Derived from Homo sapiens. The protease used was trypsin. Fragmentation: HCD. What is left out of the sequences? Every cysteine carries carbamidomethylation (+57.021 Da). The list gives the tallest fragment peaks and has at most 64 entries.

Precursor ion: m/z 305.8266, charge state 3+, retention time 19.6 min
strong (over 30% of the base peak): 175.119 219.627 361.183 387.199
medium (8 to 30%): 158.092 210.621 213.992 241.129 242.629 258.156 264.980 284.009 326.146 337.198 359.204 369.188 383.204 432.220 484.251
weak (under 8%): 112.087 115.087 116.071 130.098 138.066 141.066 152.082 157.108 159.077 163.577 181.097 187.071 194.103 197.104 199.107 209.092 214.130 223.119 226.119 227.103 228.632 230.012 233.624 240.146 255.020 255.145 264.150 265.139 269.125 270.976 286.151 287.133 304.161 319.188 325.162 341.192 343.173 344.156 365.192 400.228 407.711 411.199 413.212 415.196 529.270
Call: TREPAGER
Probability correct: 99%
Precursor mass error: +1.1 ppm; Explained intensity: 70%; Species: Homo sapiens; Residues the ladder does not order: none
Assigned peaks: 112.087 (imm R-NH3), 157.108 (y1-H2O), 158.092 (y1-NH3), 159.077 (GE-CO internal), 175.119 (y1), 181.097 (y3(2+)), 187.071 (GE internal), 194.103 (b3(2+)), 199.107 (EP-CO internal), 209.092 (EP-H2O internal), 226.119 (PAG internal), 227.103 (EP internal), 233.624 (b4-H2O(2+)), 240.146 (b2-H2O), 241.129 (b2-NH3), 242.629 (b4(2+)), 258.156 (b2), 265.139 (y5(2+)), 286.151 (y2-H2O), 287.133 (y2-NH3), 304.161 (y2), 343.173 (y3-H2O), 344.156 (y3-NH3), 359.204 (a3), 361.183 (y3), 365.192 (REP-H2O internal), 369.188 (b3-H2O), 383.204 (REP internal), 387.199 (b3), 407.711 (y7(2+)), 415.196 (y4-NH3), 432.220 (y4), 484.251 (b4), 529.270 (y5)